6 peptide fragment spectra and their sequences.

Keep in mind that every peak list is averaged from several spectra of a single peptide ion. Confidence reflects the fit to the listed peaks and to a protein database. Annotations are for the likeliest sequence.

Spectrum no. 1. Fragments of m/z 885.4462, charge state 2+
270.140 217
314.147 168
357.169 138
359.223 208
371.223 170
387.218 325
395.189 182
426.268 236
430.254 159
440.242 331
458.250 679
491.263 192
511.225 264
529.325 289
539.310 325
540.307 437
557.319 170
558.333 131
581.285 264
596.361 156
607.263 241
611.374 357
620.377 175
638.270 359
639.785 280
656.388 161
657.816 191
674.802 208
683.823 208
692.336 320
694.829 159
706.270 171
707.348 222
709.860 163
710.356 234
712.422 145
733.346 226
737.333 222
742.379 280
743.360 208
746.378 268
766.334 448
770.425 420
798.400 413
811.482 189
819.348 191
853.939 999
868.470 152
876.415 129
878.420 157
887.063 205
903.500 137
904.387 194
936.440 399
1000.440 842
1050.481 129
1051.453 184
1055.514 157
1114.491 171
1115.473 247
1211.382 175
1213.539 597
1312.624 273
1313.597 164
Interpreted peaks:
- y3 +TM[+15.9949]K, 395.189
- y5 +EN, 638.270
- y6 +Q, 766.334
- y8 +PH, 1000.440
- y9 +N, 1114.491
- y10 +V, 1213.539
- y10++, 607.263
- y11 +V, 1312.624
- y12++ +A, 692.336
- y14++ +LV, 798.400
- b4, 387.218
- b5 +A, 458.250
- b6 +V, 557.319
- b7 +V, 656.388
- b8 +N, 770.425
- y8-CH4SO, 936.440
- y9-CH4SO, 1050.481
- y12-NH3++, 683.823
- y13-NH3++, 733.346
- b3-H2O, 270.140
- b5-H2O, 440.242
- b6-H2O, 539.310
- a4, 359.223
- a5, 430.254
- a6, 529.325
- precursor-H2O++, 876.415
- internal SLVA, 371.223
Peptide call: SSLVAVVNPHQENTM[+15.9949]K
Conf.: 99%
Competing matches: none in contention
Calculated mass: 1768.8778 Da | Backbone bonds with an ion: 9 of 15

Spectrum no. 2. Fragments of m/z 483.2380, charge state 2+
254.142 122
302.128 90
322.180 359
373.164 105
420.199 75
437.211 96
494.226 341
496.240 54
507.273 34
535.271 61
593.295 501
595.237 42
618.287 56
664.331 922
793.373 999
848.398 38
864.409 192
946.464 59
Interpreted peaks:
- y2 +FR, 322.180
- y3 +D, 437.211
- y4 +G, 494.226
- y5 +V, 593.295
- y6 +A, 664.331
- y7 +E, 793.373
- y8 +A, 864.409
- b3 +TAE, 302.128
- b4 +A, 373.164
Peptide call: TAEAVGDFR
Conf.: 99%
Competing matches: none in contention
Calculated mass: 964.4614 Da | Backbone bonds with an ion: 7 of 8

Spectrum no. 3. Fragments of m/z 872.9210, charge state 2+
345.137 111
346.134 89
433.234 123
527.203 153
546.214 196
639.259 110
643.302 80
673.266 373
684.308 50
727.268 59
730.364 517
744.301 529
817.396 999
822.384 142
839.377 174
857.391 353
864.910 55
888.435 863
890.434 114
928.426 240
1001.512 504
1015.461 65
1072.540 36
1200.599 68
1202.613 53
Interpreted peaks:
- y5, 433.234
- y8 +PAE, 730.364
- y9 +S, 817.396
- y10 +A, 888.435
- y11 +L, 1001.512
- y12 +A, 1072.540
- y13 +Q, 1200.599
- b3 +SQE, 345.137
- b6 +AEQ, 673.266
- b7 +A, 744.301
- b8 +L, 857.391
- b9 +A, 928.426
- b10 +S, 1015.461
- b5-H2O, 527.203
- b7-NH3, 727.268
- b8-H2O, 839.377
Peptide call: SQEAEQALASPAEAGSAK
Conf.: 90%
Competing matches: none in contention
Calculated mass: 1743.8275 Da | Backbone bonds with an ion: 8 of 17

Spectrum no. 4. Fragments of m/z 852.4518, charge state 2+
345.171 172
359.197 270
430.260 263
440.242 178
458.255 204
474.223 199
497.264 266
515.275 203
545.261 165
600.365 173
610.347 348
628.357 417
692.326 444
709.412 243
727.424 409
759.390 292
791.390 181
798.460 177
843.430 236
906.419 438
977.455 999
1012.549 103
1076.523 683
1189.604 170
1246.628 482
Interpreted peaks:
- y3 +PSR, 359.197
- y4 +D, 474.223
- y5 +A, 545.261
- y6 +F, 692.326
- y7 +V, 791.390
- y8 +D, 906.419
- y9 +A, 977.455
- y10 +V, 1076.523
- y11 +L, 1189.604
- y12 +G, 1246.628
- y15++ +TGL, 759.390
- b4, 345.171
- b5 +L, 458.255
- b6 +G, 515.275
- b7 +L, 628.357
- b8 +V, 727.424
- b9 +A, 798.460
- b11 +DV, 1012.549
- b5-H2O, 440.242
- b6-H2O, 497.264
- b7-H2O, 610.347
- b8-H2O, 709.412
- a5, 430.260
- a7, 600.365
- precursor-H2O++, 843.430
Peptide call: SVTGLGLVADVFADPSR
Conf.: 99%
Competing matches: none in contention
Calculated mass: 1702.8890 Da | Backbone bonds with an ion: 12 of 16

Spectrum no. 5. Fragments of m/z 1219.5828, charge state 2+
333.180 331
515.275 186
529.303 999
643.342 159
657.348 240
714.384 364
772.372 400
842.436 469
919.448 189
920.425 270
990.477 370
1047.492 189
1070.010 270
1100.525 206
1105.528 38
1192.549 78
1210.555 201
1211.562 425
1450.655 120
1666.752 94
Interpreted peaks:
- y3 +ASR, 333.180
- y5 +PV, 529.303
- y6 +Q, 657.348
- y7 +G, 714.384
- y8 +Q, 842.436
- y10 +EE, 1100.525
- y16, 1666.752
- b5, 515.275
- b6 +Q, 643.342
- b7 +E, 772.372
- b8 +F, 919.448
- b9 +A, 990.477
- b10 +G, 1047.492
- b14-NH3, 1450.655
- precursor-H2O++, 1210.555
Peptide call: TAQTLQEFAGGSFEEQGQPVASR
Conf.: 99%
Competing matches: none in contention
Calculated mass: 2437.1510 Da | Backbone bonds with an ion: 12 of 22

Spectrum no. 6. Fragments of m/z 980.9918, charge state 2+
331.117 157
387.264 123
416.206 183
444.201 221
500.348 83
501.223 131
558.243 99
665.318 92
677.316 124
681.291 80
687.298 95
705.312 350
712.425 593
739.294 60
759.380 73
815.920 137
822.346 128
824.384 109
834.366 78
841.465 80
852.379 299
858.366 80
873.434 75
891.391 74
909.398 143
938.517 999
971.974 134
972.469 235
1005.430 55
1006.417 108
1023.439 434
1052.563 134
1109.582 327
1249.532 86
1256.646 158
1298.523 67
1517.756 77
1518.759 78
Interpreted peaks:
- y3 +LVR, 387.264
- y4 +L, 500.348
- y6 +PD, 712.425
- y7 +E, 841.465
- y8 +P, 938.517
- y9 +N, 1052.563
- y10 +G, 1109.582
- y11 +F, 1256.646
- y14 +GGF, 1517.756
- y14++, 759.380
- y15++ +I, 815.920
- y16++ +D, 873.434
- b4, 331.117
- b5 +I, 444.201
- b6 +G, 501.223
- b7 +G, 558.243
- b8 +F, 705.312
- b9 +F, 852.379
- b10 +G, 909.398
- b11 +N, 1023.439
- b13 +PE, 1249.532
- b8-H2O, 687.298
- b9-H2O, 834.366
- b10-H2O, 891.391
- b11-H2O, 1005.430
- b11-NH3, 1006.417
- a5, 416.206
- a8, 677.316
- a9, 824.384
- precursor-H2O++, 971.974
- precursor-NH3++, 972.469
- y14 isotope, 1518.759
Peptide call: SGADIGGFFGNPEPDLLVR
Conf.: 99%
Competing matches: none in contention
Calculated mass: 1959.9690 Da | Backbone bonds with an ion: 13 of 18

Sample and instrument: The sample was taken from Zea mays. Fragmentation was done with CID.